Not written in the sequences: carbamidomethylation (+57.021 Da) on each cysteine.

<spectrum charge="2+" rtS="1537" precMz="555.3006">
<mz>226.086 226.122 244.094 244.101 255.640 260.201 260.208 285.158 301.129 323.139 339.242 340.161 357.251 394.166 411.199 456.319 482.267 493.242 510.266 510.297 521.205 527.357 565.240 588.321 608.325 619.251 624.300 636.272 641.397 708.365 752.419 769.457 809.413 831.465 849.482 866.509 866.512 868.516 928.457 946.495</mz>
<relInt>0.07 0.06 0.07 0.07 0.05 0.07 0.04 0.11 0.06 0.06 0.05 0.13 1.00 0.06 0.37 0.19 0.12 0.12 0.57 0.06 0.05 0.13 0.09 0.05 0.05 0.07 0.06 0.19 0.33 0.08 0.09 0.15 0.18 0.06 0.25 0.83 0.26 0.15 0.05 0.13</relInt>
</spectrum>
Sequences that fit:
- ENPQNAVPIK (very high, 99%)
PTMs: none; Formula: C48H80N14O16; Mass error: -0.9 ppm; Observed mass: 1108.587 Da; Residues whose order the peaks leave open: E1-N2, I9-K10
Peak identities: y2 at 260.201, y3 at 357.251, y4 at 456.319, y5 at 527.357, y6 at 641.397, y7 at 769.457, y8 at 866.509, b2 at 244.094, y3-H2O at 339.242, y7-NH3 at 752.419, y8-NH3 at 849.482, y9-NH3++ at 482.267, b2-H2O at 226.086, b3-H2O at 323.139, b5-H2O at 565.240, b6-H2O at 636.272, NAV internal at 285.158, NPQ internal at 340.161, PQNA internal at 411.199, PQNAV internal at 510.266

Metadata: The sample: extract: PBS wash with protease inhibitors. The proteins were cleaved with trypsin. Analysis was carried out on timsTOF Pro.